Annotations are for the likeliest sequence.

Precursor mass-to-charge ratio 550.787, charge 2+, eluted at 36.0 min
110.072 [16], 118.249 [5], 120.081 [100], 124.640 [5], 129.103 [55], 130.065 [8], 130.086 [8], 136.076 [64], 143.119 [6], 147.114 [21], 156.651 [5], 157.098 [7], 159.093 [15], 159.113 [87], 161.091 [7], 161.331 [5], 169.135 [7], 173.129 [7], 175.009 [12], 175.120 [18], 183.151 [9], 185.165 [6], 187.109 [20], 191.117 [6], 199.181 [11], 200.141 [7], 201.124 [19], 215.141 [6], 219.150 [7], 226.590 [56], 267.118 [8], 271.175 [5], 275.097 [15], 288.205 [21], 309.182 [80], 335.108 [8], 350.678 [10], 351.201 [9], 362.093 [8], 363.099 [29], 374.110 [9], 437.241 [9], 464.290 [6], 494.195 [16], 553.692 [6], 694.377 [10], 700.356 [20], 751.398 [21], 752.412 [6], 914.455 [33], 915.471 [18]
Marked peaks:
147.114	y1 +K
351.201	y3 +GF
464.290	y4 +L
694.377	y6 +TE
751.398	y7 +G
914.455	y8 +Y
187.109	b2 +SV
129.103	y1-H2O
130.086	y1-NH3
159.113	a2
120.081	imm. F
136.076	imm. Y
Best candidate: SVYGTELGFK
Conf.: 99%
Chemical formula: C51H77N11O16
Cleavages seen: 6 of 9
Protein's organism: Arabidopsis thaliana
Peptide ends: one end was not made by the enzyme
Residues the ladder does not order: S1-V2, T5-E6, G8-F9

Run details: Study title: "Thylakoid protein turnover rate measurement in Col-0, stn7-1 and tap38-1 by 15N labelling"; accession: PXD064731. Sample from Arabidopsis thaliana. Conditions of this sample: strain: Col-0; genotype: wild type; treatment: 15N metabolic labelling. Digestion was done with trypsin. Instrument: Orbitrap Exploris 240 (fragmentation by HCD).